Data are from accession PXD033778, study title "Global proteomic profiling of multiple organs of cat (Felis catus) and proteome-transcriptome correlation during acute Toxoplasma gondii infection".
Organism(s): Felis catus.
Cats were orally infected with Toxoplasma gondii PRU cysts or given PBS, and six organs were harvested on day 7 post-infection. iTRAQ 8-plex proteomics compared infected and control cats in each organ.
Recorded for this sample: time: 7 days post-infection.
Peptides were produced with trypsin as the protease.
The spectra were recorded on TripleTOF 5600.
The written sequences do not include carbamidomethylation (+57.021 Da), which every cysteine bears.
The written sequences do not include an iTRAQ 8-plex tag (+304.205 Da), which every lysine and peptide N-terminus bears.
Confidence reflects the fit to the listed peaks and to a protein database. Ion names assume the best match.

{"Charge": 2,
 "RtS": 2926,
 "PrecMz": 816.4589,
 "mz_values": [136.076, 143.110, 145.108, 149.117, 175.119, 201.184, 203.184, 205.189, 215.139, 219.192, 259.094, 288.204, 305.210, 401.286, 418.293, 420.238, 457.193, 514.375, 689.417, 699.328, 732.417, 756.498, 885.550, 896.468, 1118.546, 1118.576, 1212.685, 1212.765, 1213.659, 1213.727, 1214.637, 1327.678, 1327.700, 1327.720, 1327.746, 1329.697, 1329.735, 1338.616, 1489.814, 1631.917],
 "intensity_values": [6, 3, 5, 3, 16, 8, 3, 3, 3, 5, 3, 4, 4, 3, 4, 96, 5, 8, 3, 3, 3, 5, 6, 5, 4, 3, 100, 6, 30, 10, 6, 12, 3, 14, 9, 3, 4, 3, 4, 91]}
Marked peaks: 175.119 [y1]; 259.094 [internal EE]; 288.204 [y2]; 401.286 [y3]; 420.238 [b1]; 457.193 [internal PTEE]; 514.375 [y4]; 756.498 [y6]; 885.550 [y7]; 1118.546 [b7]; 1212.685 [y10]; 1631.917 [parent]
Top hit: DPTEEIEILLR
Estimated probability: 99%
Alternative assignments: n/a
Modified residues: only the fixed ones; Theoretical neutral mass: 1630.9085 Da; Share of listed intensity explained: 67%; Backbone bonds with an ion: 7 of 10; From protein: Ribosomal protein S6 kinase (EIF1AX, A0ABI7VY58); Position in protein: 459-469; Precursor neutral mass: 1630.903 Da